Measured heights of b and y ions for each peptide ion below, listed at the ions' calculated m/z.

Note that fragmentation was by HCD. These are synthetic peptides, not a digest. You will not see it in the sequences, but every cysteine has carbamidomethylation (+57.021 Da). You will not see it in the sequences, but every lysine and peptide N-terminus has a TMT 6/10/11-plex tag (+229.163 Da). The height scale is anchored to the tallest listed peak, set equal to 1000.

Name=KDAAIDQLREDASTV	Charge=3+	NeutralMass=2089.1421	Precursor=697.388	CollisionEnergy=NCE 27
351.731 / 1000 <b2++>
536.824 / 880 <b6++>
219.134 / 290 <y2>
422.768 / 280 <b4++>
479.310 / 280 <b5++>
936.515 / 240 <b13++>
1018.516 / 210 <y9>
387.250 / 150 <b3++>
987.039 / 140 <b14++>
600.853 / 130 <b7++>
1388.702 / 130 <y13>
657.395 / 120 <b8++>
118.086 / 90 <y1>
892.999 / 90 <b12++>
857.480 / 80 <b11++>
1133.543 / 80 <y10>
1246.627 / 50 <y11>
294.218 / 40 <b1++>
777.374 / 40 <y7>
890.458 / 40 <y8>
306.166 / 30 <y3>
702.455 / 30 <b2>
END

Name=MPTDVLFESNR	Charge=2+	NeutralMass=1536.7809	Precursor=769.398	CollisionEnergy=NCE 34
361.211 / 1000 <b1>
1177.585 / 520 <y10>
674.338 / 340 <b4>
864.457 / 280 <y7>
376.194 / 230 <y3>
175.119 / 160 <y1>
773.406 / 160 <b5>
886.491 / 130 <b6>
765.389 / 70 <y6>
652.305 / 60 <y5>
1162.602 / 60 <b8>
979.484 / 40 <y8>
1033.559 / 40 <b7>
289.162 / 30 <y2>
505.237 / 30 <y4>
458.263 / 20 <b2>
559.311 / 20 <b3>
589.296 / 20 <y10++>
1080.532 / 20 <y9>
1363.677 / 20 <b10>
END

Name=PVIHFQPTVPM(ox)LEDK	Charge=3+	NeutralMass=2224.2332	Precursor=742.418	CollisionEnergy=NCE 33
476.284 / 1000 <b6++>
489.262 / 667 <y6++>
977.518 / 500 <y6>
338.721 / 333 <b4++>
376.276 / 333 <y1>
951.561 / 333 <b6>
733.429 / 278 <y4>
412.255 / 222 <b5++>
539.375 / 222 <b3>
575.335 / 222 <b8++>
676.434 / 222 <b4>
823.503 / 222 <b5>
620.345 / 167 <y3>
491.303 / 111 <y2>
624.869 / 111 <b9++>
426.291 / 56 <b2>
637.847 / 56 <y9++>
1248.730 / 56 <b9>
END

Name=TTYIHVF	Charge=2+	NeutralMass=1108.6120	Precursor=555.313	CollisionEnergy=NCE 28
423.240 / 1000 <b5++>
472.774 / 280 <b6++>
708.413 / 230 <b4>
265.155 / 50 <y2>
595.329 / 50 <b3>
402.214 / 40 <y3>
845.472 / 40 <b5>
END

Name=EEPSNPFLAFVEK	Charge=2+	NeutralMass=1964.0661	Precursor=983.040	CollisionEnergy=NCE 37
488.255 / 1000 <b2>
786.383 / 700 <b5>
376.276 / 510 <y1>
359.213 / 490 <b1>
822.492 / 460 <y5>
1179.698 / 420 <y8>
505.318 / 400 <y2>
751.455 / 400 <y4>
604.387 / 310 <y3>
1030.504 / 240 <b7>
1143.588 / 220 <b8>
935.576 / 210 <y6>
1477.825 / 210 <y11>
1214.625 / 180 <b9>
672.340 / 160 <b4>
1361.694 / 100 <b10>
585.308 / 80 <b3>
883.436 / 80 <b6>
1460.762 / 70 <b11>
1082.645 / 60 <y7>
1293.740 / 50 <y9>
1589.805 / 50 <b12>
1606.868 / 40 <y12>
1380.772 / 30 <y10>
590.352 / 10 <y8++>
END

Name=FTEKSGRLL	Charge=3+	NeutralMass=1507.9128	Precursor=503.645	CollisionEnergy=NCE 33
482.797 / 1000 <b4++>
566.848 / 778 <y8++>
451.803 / 667 <y6++>
554.824 / 556 <b6++>
245.186 / 444 <y2>
526.313 / 444 <b5++>
132.102 / 333 <y1>
377.239 / 333 <b1>
516.324 / 222 <y7++>
545.341 / 222 <y5>
607.329 / 222 <b3>
458.309 / 111 <y4>
478.286 / 111 <b2>
END

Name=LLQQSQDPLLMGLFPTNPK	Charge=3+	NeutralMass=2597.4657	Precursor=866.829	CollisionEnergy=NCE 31
785.472 / 1000 <y5>
473.328 / 540 <y2>
1042.573 / 520 <b7>
932.540 / 280 <y6>
1252.710 / 210 <b9>
393.240 / 200 <y5++>
466.774 / 130 <y6++>
587.371 / 130 <y3>
376.276 / 120 <y1>
927.546 / 120 <b6>
712.456 / 110 <b4>
1102.646 / 110 <y8>
688.419 / 90 <y4>
1365.794 / 90 <b10>
343.254 / 60 <b1>
456.338 / 60 <b2>
584.397 / 60 <b3>
799.488 / 50 <b5>
1233.686 / 50 <y9>
1666.940 / 50 <b13>
1045.624 / 40 <y7>
1553.856 / 40 <b12>
1496.834 / 30 <b11>
1814.008 / 30 <b14>
900.500 / 20 <y14++>
1346.770 / 20 <y10>
294.189 / 10 <y3++>
END

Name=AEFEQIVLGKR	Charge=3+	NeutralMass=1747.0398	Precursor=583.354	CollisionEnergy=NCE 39
834.419 / 1000 <b5>
175.119 / 830 <y1>
706.361 / 800 <b4>
577.318 / 750 <b3>
430.250 / 710 <b2>
521.850 / 680 <y7++>
659.906 / 460 <y9++>
787.471 / 420 <b10++>
301.207 / 400 <b1>
724.427 / 370 <y10++>
947.504 / 330 <b6>
702.482 / 320 <y4>
589.398 / 310 <y3>
801.551 / 300 <y5>
351.745 / 220 <y4++>
401.279 / 210 <y5++>
457.821 / 150 <y6++>
586.372 / 140 <y8++>
1046.572 / 140 <b7>
914.635 / 120 <y6>
295.203 / 110 <y3++>
1042.693 / 80 <y7>
1171.736 / 50 <y8>
1159.656 / 40 <b8>
266.692 / 30 <y2++>
532.377 / 30 <y2>
1318.804 / 30 <y9>
1216.677 / 10 <b9>
END

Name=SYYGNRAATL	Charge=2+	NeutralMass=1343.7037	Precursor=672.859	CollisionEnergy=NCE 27
607.312 / 1000 <b9++>
485.751 / 724 <b6++>
317.202 / 517 <b1>
233.150 / 414 <y2>
556.788 / 414 <b8++>
480.266 / 345 <b2>
643.329 / 345 <b3>
1028.516 / 276 <y9>
702.389 / 207 <y7>
865.453 / 207 <y8>
521.269 / 138 <b7++>
700.350 / 103 <b4>
814.393 / 103 <b5>
END

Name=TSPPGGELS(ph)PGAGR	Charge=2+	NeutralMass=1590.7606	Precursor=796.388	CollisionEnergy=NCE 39
457.252 / 1000 <y5>
418.250 / 620 <b2>
331.218 / 400 <b1>
855.441 / 180 <b7>
175.119 / 170 <y1>
232.140 / 110 <y2>
303.178 / 60 <y3>
726.398 / 60 <b6>
669.377 / 50 <b5>
968.525 / 30 <b8>
360.199 / 20 <y4>
515.303 / 20 <b3>
END

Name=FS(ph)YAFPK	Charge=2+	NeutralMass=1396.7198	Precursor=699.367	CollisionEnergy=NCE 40
473.328 / 1000 <y2>
377.239 / 230 <b1>
620.397 / 190 <y3>
376.276 / 160 <y1>
691.434 / 90 <y4>
854.497 / 60 <y5>
778.337 / 30 <b4>
544.237 / 20 <b2>
925.406 / 20 <b5>
END

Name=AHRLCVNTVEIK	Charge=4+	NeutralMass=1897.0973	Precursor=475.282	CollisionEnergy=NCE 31
591.324 / 1000 <b8++>
618.402 / 890 <y3>
376.276 / 750 <y1>
540.800 / 600 <b7++>
489.360 / 450 <y2>
705.380 / 310 <b10++>
640.858 / 210 <b9++>
483.779 / 110 <b6++>
360.869 / 100 <b7+++>
394.552 / 100 <b8+++>
434.245 / 60 <b5++>
245.184 / 40 <y2++>
466.784 / 30 <y6++>
717.471 / 20 <y4>
289.832 / 10 <b5+++>
301.207 / 10 <b1>
438.266 / 10 <b2>
533.306 / 10 <y11+++>
1080.593 / 10 <b7>
END

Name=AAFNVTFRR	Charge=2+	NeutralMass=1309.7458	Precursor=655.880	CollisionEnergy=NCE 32
175.119 / 1000 <y1>
1136.641 / 710 <b8>
568.824 / 250 <b8++>
633.356 / 250 <b4>
732.424 / 190 <b5>
833.472 / 170 <b6>
980.540 / 140 <b7>
301.207 / 110 <b1>
372.244 / 110 <b2>
519.313 / 90 <b3>
1010.553 / 80 <y8>
939.516 / 60 <y7>
792.448 / 40 <y6>
505.780 / 20 <y8++>
678.405 / 20 <y5>
END